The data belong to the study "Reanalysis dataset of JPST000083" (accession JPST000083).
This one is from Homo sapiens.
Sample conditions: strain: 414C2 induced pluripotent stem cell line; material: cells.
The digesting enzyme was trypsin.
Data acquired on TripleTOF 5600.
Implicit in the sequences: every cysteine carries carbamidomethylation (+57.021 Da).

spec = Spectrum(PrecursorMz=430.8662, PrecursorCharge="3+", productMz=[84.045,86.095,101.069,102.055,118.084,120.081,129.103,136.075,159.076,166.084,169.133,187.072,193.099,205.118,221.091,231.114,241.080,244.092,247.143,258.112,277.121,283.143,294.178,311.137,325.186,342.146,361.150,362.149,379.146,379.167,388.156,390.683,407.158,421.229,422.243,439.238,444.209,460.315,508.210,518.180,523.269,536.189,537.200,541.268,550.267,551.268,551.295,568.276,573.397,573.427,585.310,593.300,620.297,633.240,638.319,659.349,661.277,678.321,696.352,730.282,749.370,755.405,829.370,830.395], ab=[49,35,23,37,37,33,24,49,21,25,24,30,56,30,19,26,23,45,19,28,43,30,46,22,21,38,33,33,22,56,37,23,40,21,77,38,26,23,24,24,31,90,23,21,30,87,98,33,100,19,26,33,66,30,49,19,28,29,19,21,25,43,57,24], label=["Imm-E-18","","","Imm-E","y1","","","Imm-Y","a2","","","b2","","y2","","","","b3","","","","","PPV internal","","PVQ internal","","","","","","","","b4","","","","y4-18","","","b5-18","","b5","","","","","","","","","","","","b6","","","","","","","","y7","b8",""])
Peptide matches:
1. ADGYEPPVQESV [very strong]
Formula: C56H83N13O22
Monoisotopic mass: 1289.5776 Da
Cleavages seen: 8 of 11
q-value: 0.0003
Species: Homo sapiens
Residues the ladder does not order: A1-D2, P7-V8, Q9-E10